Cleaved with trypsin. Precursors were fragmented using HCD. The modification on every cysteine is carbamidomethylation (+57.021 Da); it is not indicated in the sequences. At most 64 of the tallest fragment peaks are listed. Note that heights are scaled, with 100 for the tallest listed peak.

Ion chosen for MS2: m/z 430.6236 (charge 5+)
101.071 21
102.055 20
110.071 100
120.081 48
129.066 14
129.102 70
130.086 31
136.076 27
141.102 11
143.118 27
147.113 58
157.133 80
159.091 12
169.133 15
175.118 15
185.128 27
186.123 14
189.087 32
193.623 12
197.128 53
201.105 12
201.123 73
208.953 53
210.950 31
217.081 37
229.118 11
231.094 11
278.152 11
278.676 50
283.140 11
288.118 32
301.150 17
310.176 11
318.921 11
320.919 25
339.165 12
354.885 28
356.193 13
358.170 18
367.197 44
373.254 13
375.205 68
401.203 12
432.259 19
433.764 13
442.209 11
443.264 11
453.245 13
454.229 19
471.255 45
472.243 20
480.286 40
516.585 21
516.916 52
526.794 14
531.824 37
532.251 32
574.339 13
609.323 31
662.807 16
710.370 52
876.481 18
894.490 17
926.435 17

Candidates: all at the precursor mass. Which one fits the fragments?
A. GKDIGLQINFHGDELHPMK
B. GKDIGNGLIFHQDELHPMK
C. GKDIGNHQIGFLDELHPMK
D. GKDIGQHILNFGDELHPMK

A, that is, GKDIGLQINFHGDELHPMK. Series b and y, matched ions: 10 for A, 6 for B, 6 for C and 7 for D.

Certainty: very high
Peak identities: 101.071 immonium Q, 102.055 immonium E, 110.071 immonium H, 120.081 immonium F, 129.102 y(1)-18, 130.086 y(1)-17, 147.113 y(1), 186.123 b(2), 278.152 y(2), 283.140 b(3)-18, 301.150 b(3), 356.193 QIN internal, 375.205 y(3), 442.209 y(11)(3+), 453.245 b(5)-18, 454.229 b(5)-17, 471.255 b(5), 532.251 y(9)(2+), 662.807 y(11)(2+), 926.435 y(8)